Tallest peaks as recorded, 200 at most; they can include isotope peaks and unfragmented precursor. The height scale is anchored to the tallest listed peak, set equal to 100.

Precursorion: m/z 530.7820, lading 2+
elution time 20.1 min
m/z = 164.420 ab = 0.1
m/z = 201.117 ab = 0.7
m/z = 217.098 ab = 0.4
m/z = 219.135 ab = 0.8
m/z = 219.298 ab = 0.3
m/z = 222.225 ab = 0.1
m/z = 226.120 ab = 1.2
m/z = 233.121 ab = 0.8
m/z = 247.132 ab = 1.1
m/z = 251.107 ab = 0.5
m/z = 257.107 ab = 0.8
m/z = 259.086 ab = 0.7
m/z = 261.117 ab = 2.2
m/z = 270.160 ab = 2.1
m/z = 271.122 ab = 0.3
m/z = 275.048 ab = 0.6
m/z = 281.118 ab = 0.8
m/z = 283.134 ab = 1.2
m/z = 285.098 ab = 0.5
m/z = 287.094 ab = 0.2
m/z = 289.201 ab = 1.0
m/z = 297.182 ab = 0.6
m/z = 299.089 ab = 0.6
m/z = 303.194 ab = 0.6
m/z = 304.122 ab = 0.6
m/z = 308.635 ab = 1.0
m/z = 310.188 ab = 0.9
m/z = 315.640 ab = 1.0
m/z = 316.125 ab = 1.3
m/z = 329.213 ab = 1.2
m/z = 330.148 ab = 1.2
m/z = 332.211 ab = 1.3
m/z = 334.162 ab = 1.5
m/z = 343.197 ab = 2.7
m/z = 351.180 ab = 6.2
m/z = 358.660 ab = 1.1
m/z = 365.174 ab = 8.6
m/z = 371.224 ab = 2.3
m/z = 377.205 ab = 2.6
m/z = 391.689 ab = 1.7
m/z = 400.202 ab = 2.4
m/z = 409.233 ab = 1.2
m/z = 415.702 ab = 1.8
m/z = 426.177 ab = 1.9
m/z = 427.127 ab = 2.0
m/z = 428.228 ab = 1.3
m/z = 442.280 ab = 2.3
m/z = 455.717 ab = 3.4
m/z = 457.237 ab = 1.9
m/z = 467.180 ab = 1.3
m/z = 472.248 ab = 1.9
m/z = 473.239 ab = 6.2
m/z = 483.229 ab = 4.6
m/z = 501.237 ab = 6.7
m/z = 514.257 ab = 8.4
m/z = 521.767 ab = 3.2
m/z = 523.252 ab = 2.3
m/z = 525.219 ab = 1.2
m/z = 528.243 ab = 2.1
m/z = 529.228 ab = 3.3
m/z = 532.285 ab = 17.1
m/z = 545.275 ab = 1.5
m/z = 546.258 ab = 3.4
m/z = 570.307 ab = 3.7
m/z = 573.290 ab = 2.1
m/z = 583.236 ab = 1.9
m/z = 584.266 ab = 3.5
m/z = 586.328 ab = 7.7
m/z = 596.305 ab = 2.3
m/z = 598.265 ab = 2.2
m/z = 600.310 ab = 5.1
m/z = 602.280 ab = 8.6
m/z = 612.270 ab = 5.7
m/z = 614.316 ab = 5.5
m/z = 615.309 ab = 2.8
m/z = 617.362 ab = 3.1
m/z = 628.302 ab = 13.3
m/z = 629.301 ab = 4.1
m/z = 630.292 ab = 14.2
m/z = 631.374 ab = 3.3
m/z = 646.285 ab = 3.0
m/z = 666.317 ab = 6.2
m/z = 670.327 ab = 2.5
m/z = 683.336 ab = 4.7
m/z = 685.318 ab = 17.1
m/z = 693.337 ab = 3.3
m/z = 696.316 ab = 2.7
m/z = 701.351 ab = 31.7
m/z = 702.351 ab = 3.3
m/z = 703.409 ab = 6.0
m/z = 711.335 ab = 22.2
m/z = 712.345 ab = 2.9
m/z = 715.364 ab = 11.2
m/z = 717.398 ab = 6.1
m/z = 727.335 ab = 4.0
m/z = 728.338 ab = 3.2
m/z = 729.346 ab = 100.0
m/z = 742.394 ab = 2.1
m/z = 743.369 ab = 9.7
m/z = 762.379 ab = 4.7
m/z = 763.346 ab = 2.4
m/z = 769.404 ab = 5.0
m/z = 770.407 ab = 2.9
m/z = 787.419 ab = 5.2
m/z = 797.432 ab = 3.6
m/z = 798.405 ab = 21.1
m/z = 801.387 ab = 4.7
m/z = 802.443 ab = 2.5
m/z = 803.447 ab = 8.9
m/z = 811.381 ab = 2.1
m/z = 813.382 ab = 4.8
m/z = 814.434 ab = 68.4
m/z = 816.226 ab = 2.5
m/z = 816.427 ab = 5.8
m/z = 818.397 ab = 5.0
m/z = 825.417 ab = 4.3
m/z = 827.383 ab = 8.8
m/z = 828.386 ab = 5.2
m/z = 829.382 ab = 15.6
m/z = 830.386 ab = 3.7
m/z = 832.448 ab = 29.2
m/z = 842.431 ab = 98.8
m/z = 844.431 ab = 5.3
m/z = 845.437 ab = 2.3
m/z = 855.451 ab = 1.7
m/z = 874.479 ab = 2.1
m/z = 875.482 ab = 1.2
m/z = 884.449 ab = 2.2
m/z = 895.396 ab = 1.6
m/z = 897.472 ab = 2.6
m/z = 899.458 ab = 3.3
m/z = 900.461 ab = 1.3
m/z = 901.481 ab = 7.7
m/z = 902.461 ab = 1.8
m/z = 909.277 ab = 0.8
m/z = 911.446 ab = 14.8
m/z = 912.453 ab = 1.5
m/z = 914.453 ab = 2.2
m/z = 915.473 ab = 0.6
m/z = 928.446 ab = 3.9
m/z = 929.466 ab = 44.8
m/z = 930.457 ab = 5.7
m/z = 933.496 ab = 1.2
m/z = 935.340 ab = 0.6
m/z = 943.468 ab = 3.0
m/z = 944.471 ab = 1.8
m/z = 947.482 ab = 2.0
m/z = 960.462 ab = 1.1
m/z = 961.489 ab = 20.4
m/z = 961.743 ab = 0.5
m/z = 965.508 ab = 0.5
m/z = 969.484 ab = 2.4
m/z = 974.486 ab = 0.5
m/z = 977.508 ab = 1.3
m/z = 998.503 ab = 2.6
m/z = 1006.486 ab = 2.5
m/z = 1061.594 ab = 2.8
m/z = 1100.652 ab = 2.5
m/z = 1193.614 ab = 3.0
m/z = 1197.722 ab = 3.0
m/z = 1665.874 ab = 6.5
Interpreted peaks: y_2 +SL (219.135), y_3 +I (332.211), y_6 +RNT (703.409), y_7 +E (832.448), y_8 +E (961.489), b_4 (514.257), b_5 +N (628.302), b_6 +T (729.346), b_6^2+ (365.174), b_7 +I (842.431), b_8 +S (929.466), y_6-18^2+ (343.197), y_7-18 (814.434), y_8-18 (943.468), y_8-18^2+ (472.248), b_6-18 (711.335), b_7-17 (825.417), b_8-18 (911.446), a_5 (600.310), a_6 (701.351), a_8 (901.481), precursor-18^2+ (521.767), internal-EE (259.086), internal-ERNT (501.237), internal-EERN (529.228), b_5 iso1 (629.301), a_6 iso1 (702.351), b_6-18 iso1 (712.345), b_8-18 iso1 (912.453), b_8 iso1 (930.457), y_8-18 iso1 (944.471)
Ranking:
1. VEERNTISL | 99%
PTMs: none
Formula: C44H77N13O17
Theoretical neutral mass: 1059.5560 Da
Intensity explained: 56%
Cleavages seen: 8 of 8
Protein: Cytoplasmic dynein 1 heavy chain 1 (DYNC1H1, Q14204)
Position in protein: 795-803
Neutral mass: 1059.549 Da

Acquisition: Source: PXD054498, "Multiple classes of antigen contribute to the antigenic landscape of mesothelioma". The sample material stems from Homo sapiens. Experimental condition: material: pleural effusion cells; clinical group: epithelioid malignant pleural mesothelioma; extract: HLA class I peptides (W6/32 immunoprecipitation). Peptides analyzed as is, no protease digest. The peptides were measured on Bruker Daltonics timsTOF series.